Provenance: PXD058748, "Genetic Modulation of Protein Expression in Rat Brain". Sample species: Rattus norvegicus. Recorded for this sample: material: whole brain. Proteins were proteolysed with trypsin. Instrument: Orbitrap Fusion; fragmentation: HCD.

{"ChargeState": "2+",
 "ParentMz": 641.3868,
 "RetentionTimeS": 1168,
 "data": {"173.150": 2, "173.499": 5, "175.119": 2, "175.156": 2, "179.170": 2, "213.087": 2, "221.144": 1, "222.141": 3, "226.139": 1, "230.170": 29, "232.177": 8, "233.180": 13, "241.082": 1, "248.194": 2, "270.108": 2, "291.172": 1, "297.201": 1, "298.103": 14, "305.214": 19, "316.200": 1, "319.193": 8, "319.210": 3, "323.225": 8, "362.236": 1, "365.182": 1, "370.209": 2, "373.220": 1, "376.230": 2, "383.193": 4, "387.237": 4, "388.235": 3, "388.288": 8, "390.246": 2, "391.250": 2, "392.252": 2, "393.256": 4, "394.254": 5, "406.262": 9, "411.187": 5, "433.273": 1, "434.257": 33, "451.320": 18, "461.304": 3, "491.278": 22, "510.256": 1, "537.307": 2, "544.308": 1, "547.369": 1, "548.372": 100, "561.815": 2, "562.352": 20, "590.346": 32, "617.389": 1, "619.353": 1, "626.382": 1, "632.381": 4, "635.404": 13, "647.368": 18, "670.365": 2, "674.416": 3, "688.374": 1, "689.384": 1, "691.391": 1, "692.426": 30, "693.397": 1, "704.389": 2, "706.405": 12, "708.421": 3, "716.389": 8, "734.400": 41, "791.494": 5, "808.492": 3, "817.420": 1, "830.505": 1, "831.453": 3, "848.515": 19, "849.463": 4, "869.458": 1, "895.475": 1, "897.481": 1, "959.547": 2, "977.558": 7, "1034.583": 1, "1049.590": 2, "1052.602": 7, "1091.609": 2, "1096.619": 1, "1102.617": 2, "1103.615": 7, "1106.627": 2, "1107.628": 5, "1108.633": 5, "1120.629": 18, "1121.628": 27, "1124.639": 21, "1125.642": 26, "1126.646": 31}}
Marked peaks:
451.320	y1 +K[TMTpro]
548.372	y2 +P
635.404	y3 +S
692.426	y4 +G
791.494	y5 +V
848.515	y6 +G
434.257	b1 +[TMTpro]-E
491.278	b2 +G
590.346	b3 +V
647.368	b4 +G
734.400	b5 +S
831.453	b6 +P
617.389	y3-H2O
674.416	y4-H2O
830.505	y6-H2O
716.389	b5-H2O
406.262	a1
562.352	a3
706.405	a5
632.381	parent-H2O^2+
305.214	whole tag
ID: [TMTpro]-EGVGSPK[TMTpro]
Confidence: very high, 99%
Mods: a TMTpro tag on the N-terminus and a TMTpro tag on K7
Theoretical neutral mass: 1280.7585 Da
Cleavages seen: 6 of 6
Precursor neutral mass: 1280.759 Da